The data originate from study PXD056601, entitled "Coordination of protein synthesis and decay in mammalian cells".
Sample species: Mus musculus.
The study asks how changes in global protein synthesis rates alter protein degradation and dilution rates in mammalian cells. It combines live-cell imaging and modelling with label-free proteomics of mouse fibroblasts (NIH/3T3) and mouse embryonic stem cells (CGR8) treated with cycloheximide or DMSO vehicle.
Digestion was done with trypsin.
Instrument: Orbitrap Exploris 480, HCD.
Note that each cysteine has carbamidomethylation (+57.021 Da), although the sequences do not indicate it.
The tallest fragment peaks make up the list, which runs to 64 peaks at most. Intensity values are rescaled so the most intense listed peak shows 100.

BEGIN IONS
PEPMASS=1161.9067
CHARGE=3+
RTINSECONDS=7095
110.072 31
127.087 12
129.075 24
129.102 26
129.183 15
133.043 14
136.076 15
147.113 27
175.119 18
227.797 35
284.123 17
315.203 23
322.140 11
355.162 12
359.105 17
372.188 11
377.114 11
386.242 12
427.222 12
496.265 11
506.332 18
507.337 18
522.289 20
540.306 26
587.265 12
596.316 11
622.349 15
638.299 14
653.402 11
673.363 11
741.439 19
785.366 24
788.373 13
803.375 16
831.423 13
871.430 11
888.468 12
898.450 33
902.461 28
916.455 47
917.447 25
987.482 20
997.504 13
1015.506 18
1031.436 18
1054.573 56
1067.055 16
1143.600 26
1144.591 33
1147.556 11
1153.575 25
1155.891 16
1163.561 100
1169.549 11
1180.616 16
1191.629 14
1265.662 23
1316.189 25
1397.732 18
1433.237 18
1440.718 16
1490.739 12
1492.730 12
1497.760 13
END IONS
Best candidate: ESCLEAYTGIVQ[Deamidated]GLKGDQENVHPDVMLVQPR (prob. 0.40); or ESCLEAYTGIVQGLKGDQEN[Deamidated]VHPDVMLVQPR (prob. 0.20); or ESCLEAYTGIVQGLKGDQ[Deamidated]ENVHPDVMLVQPR (prob. 0.15)
The peaks do not settle the modification site.
Precursor neutral mass: 3482.698 Da
Annotation (best match):
110.07: immonium H
133.04: immonium C(cam)
136.08: immonium Y
175.12: y1
322.14: int(YTG)
359.11: b3-H2O
377.11: b3
596.32: y10^2
831.42: y14^2
917.45: y16^2
1054.57: y9
1155.89: parent-H2O^3
1180.62: y21^2
1191.63: y10
1265.66: y23^2
1316.19: y24^2
1397.73: y25^2
1433.24: y26^2
1497.76: y27^2